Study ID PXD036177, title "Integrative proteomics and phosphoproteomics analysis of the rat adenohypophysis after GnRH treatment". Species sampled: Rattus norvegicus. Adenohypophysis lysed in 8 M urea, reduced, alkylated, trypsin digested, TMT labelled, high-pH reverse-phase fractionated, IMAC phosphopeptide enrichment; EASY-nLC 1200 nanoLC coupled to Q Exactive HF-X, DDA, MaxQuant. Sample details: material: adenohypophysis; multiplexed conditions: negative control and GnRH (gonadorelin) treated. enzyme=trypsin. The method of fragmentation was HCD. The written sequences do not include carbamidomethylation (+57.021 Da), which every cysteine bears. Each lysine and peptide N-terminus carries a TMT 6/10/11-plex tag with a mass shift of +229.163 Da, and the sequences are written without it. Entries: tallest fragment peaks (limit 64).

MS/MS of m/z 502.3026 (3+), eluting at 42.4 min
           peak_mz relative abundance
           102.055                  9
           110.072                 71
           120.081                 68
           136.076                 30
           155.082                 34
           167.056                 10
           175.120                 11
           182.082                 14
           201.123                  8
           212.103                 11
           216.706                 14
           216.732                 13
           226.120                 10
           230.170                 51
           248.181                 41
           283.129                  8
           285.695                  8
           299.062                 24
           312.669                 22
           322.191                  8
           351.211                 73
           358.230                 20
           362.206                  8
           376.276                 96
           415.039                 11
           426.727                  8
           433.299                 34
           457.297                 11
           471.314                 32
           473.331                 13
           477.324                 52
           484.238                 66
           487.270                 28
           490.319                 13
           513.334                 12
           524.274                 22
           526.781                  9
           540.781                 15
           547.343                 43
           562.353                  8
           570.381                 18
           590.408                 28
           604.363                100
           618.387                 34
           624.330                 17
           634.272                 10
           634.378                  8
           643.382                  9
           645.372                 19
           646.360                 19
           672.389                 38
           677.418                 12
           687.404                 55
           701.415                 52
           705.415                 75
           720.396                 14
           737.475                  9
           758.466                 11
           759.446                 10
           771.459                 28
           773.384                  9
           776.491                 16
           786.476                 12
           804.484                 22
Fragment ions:
604.363,y5
376.276,y1
705.415,b5
351.211,y6++
120.081,imm F
687.404,b5-H2O
701.415,y6
230.170,intact tag
547.343,y4
618.387,b4
155.082,int. PG
433.299,y2
471.314,b3
804.484,b6
358.230,b2
776.491,a6
490.319,y3
677.418,a5
786.476,b6-H2O
212.103,int. PGG
Proposed sequence: GALFSVPGGGGK (0.99)
PTMs: only the fixed ones
Monoisotopic mass: 1503.8815 Da
Precursor mass error: +3.0 ppm
Explained intensity: 51%
Bond coverage: 10 of 11
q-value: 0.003
Organism: Rattus norvegicus